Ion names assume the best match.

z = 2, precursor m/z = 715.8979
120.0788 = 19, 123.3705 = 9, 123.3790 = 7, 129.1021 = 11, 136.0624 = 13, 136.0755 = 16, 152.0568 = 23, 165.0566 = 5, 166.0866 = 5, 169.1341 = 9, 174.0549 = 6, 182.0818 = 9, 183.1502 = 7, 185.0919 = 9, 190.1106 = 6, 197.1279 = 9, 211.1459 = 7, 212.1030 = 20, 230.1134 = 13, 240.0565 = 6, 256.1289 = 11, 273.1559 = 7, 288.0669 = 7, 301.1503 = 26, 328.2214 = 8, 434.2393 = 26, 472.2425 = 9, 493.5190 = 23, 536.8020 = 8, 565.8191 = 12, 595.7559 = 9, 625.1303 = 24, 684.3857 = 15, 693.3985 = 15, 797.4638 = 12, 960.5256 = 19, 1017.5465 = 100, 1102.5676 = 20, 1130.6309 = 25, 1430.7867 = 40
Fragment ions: y(1) +F (166.0866); y(5) (684.3857); y(6) +L (797.4638); y(7) +Y (960.5256); y(8) +G (1017.5465); y(9) +I (1130.6309); y(9)++ (565.8191); b(3) +GTA (230.1134); b(4) +A (301.1503); b(3)-H2O (212.1030); a(4) (273.1559); F immonium (120.0788); Y immonium (136.0755)
Shortlist:
1. GTAAIGYLAYKRF (99%)
PTMs: none; Formula: C68H103N17O17; Monoisotopic mass: 1429.7718 Da; Mass error: +6.6 ppm; Share of listed intensity explained: 46%; Backbone bonds with an ion: 7 of 12; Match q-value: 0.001; From protein: CDGSH iron-sulfur domain-containing protein 1 (CISD1, Q9NZ45); Measured neutral mass: 1429.781 Da; Residues whose order the peaks leave open: G1-A3, A9-R12

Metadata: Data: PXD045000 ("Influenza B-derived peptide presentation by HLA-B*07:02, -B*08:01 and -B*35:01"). Sample origin: Homo sapiens. Sample conditions: strain: C1R.B*35:01; material: B-lymphoblastoid cells; genotype: transfected with HLA-B*35:01; treatment: uninfected; extract: HLA class I peptides immunopurified with W6/32 antibody; fraction: pool 4. Enzyme: none (no digestion step). Instrument used: Q Exactive.